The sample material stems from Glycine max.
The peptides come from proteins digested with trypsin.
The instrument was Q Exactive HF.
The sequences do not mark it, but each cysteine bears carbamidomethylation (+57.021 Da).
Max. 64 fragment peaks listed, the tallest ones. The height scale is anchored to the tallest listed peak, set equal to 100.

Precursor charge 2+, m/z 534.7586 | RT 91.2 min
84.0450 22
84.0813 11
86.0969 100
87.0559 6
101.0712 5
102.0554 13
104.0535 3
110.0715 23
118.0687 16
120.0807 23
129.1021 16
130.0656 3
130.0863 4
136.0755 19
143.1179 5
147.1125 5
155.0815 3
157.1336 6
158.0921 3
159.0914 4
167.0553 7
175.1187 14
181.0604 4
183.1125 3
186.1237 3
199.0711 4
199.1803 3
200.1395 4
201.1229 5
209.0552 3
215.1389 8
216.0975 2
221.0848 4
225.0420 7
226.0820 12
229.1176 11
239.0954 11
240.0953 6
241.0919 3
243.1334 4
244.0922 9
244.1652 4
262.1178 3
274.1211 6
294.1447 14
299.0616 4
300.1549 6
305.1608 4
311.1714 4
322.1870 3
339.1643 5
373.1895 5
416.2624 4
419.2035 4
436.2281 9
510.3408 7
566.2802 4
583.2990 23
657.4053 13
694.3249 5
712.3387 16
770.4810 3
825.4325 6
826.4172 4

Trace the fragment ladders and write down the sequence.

At charge 2+, a precursor m/z of 534.7586 gives a neutral mass of 1067.503 Da.

y ladder as read from the C-terminus, with water plus a proton (19.018) as the base:
y1 175.1187: +156.1009 = R
y2 322.1870: +147.0683 = F
y3 436.2281: +114.0411 = N
y4 583.2990: +147.0709 = F
y5 712.3387: +129.0397 = E
y6 825.4325: +113.0938 = L/I
From the end of the y ladder to the whole peptide (MH+): 243.08 = a gap consistent with D + Q, or E + N

These steps get as far as [243.08 Da]LEFNFR, leaving the gaps open. Mass does not tell L from I, so L stands for either.

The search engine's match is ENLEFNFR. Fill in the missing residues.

EN accounts for the 243.08 gap (calc. 243.086).
Its calculated mass is 1067.504 Da, and the precursor gives 1067.503.

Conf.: almost certain, 99%
Annotated peaks: 86.0969 = imm. L/I | 583.2990 = y4 | 120.0807 = imm. F | 84.0450 = imm. E-H2O | 712.3387 = y5 | 175.1187 = y1 | 102.0554 = a1 | 226.0820 = b2-H2O | 436.2281 = y3 | 244.0922 = b2 | 215.1389 = internal-LE-CO | 87.0559 = imm. N | 825.4325 = y6 | 694.3249 = y5-H2O | 339.1643 = b3-H2O | 305.1608 = y2-NH3 | 243.1334 = internal-LE | 419.2035 = y3-NH3 | 158.0921 = y1-NH3 | 262.1178 = internal-FN | 322.1870 = y2 | 216.0975 = a2